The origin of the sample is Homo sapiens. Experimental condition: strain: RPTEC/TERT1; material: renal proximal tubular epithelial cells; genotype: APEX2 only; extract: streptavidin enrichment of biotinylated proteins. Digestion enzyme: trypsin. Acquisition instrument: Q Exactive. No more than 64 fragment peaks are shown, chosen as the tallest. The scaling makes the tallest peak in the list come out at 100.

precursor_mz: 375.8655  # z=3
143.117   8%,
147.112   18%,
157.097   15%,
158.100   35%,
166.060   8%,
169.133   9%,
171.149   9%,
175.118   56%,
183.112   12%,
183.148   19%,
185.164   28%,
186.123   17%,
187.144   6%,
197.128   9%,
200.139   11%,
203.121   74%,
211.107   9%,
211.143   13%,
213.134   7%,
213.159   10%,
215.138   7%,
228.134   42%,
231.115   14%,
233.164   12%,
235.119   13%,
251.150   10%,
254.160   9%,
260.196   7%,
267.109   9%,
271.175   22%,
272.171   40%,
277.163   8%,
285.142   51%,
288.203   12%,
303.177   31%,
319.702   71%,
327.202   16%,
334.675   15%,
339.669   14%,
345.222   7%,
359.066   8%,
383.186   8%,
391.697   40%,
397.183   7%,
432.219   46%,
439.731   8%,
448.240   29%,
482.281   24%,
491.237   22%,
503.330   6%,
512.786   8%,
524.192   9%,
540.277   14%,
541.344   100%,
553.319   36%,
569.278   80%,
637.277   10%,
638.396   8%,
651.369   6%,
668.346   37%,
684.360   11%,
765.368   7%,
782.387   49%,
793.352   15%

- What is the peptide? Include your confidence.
  MVINVHEAGR
Probability correct: 99%

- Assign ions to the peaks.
  m/z 175.118: y1+
m/z 303.177: y3+
m/z 432.219: y4+
m/z 569.278: y5+
m/z 285.142: y5++
m/z 668.346: y6+
m/z 334.675: y6++
m/z 782.387: y7+
m/z 391.697: y7++
m/z 448.240: y8++
m/z 231.115: b2+
m/z 765.368: y7-NH3+
m/z 383.186: y7-NH3++
m/z 439.731: y8-NH3++
m/z 203.121: a2+
m/z 185.164: int(VI-CO)
m/z 200.139: int(IN-CO)
m/z 213.159: int(VI)
m/z 228.134: int(IN)
m/z 267.109: int(HE)
m/z 327.202: int(VIN)